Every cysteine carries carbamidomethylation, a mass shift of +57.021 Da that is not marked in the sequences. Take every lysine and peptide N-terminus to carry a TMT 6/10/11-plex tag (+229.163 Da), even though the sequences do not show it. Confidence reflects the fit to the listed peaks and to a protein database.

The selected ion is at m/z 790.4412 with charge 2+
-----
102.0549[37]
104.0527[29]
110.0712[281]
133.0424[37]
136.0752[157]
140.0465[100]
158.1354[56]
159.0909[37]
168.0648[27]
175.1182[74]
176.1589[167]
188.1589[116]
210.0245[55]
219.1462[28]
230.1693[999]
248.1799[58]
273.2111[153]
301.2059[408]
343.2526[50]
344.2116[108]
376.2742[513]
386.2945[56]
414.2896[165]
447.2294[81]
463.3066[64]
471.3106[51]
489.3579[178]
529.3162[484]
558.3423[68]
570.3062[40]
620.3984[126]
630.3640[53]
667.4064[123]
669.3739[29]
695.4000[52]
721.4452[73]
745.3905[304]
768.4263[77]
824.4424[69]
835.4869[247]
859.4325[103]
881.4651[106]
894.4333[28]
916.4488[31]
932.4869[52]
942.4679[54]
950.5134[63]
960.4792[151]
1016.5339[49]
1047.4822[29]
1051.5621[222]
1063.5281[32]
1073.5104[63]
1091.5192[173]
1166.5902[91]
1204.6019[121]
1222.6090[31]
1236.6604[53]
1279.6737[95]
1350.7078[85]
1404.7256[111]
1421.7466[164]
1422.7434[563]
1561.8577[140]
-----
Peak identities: 104.0527 imm(M); 230.1693 tag ion; 273.2111 a1+; 301.2059 b1+; 376.2742 y1+; 386.2945 a2+; 414.2896 b2+; 489.3579 y2+; 529.3162 b3+; 620.3984 y3+; 630.3640 b4+; 721.4452 y4+; 745.3905 b5+; 835.4869 y5+; 859.4325 b6+; 932.4869 a7+; 942.4679 b7-H2O+; 950.5134 y6+; 960.4792 b7+; 1051.5621 y7+; 1063.5281 a8+; 1073.5104 b8-H2O+; 1091.5192 b8+; 1166.5902 y8+; 1204.6019 b9+; 1279.6737 y9+
Peptide: ALDTDNTMIK
Assignment confidence: very strong
Modifications: only the fixed ones
Chemical formula: C62[13C]8H120N14[15N]2O22S
Calculated monoisotopic mass: 1578.8693 Da
Share of listed intensity explained: 59%
Backbone bonds with an ion: 9 of 9
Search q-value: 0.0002
From protein: GBD/FH3 domain-containing protein (NEMVEDRAFT_v1g122997, A7SLR7)
Protein positions: 124-133
Organism: Nematostella vectensis
Precursor neutral mass: 1578.868 Da
Residues the ladder does not order: none

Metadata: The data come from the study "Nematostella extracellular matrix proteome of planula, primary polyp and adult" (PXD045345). organism=Nematostella vectensis. Enzyme used for proteolysis: trypsin. The peptides were measured on Q Exactive.